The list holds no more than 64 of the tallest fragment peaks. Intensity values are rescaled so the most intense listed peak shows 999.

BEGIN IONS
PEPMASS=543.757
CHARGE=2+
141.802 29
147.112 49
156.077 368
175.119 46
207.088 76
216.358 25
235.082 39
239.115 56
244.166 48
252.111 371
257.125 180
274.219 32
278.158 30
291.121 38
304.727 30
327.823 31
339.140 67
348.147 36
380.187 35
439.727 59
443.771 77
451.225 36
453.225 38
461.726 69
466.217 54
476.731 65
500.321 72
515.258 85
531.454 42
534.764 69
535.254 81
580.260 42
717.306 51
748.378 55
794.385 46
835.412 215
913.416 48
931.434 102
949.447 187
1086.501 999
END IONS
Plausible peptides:
* HNSPSGHLTH [secure]
Chemical formula: C45H67N17O15; Explained intensity: 46%; Cleavages seen: 6 of 9; Organism: Homo sapiens; Precursor neutral mass: 1085.499 Da; Termini: one end was not made by the enzyme; Residues the ladder does not order: P4-H7
Assigned peaks: y1+ +H 156.077, y2+ +T 257.125, y7+ 748.378, y8+ +S 835.412, y9+ +N 949.447, b2+ +HN 252.111, b3+ +S 339.140, b7+ 717.306, b9+ +LT 931.434, b9++ 466.217, y2-H2O+ 239.115, b2-NH3+ 235.082, b9-H2O+ 913.416, precursor-NH3++ 535.254

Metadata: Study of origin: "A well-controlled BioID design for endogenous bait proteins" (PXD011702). The sample comes from Homo sapiens. Conditions of this sample: strain: HCT116; material: cells; treatment: doxorubicin and biotin; dose: doxorubicin 1 µM; biotin 50 µM; time: 24 h; medium: McCoy's 5A with dialyzed FBS; extract: streptavidin enrichment of biotinylated proteins. Proteins were subjected to digestion with trypsin. Tandem mass spectra were obtained on Q Exactive. Fragment peaks have been charge-reduced to 1+ wherever their charge could be determined.